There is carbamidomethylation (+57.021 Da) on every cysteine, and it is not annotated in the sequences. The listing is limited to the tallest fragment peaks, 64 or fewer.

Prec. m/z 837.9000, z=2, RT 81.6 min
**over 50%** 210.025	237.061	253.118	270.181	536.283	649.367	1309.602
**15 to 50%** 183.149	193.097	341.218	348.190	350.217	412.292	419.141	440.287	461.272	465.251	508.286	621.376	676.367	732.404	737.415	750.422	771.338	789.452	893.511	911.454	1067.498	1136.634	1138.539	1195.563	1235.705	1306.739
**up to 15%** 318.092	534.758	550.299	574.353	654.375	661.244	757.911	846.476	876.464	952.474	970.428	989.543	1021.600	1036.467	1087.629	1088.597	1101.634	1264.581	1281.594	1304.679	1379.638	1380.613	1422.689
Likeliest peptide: VHLDAITSDDAGNIYA (confidence 99%)
Calculated monoisotopic mass: 1673.7897 Da
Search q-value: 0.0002
Protein match: Hemopexin (hpxa, A0A1S3PQV6)
Location: 262-277
Cleavage: one end was not made by the enzyme
Interpreted peaks: 253.12 y2+, 318.09 int SDD, 348.19 y3-H2O+, 350.22 b3+, 419.14 int TSDD, 465.25 b4+, 508.29 a5+, 536.28 b5+, 621.38 a6+, 649.37 b6+, 732.40 b7-H2O+, 750.42 b7+, 952.47 b9+, 1067.50 b10+, 1138.54 b11+, 1195.56 b12+, 1309.60 b13+, 1422.69 b14+

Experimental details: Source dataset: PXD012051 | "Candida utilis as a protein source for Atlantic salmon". Sample organism: Salmo salar. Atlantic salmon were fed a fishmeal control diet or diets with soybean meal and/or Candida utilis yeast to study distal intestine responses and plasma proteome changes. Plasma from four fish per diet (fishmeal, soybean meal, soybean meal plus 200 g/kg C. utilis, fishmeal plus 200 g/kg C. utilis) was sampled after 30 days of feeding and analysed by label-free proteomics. Conditions of this sample: material: blood plasma. Enzymatic digestion was performed using trypsin. The mass spectrometer used for acquisition was Q Exactive.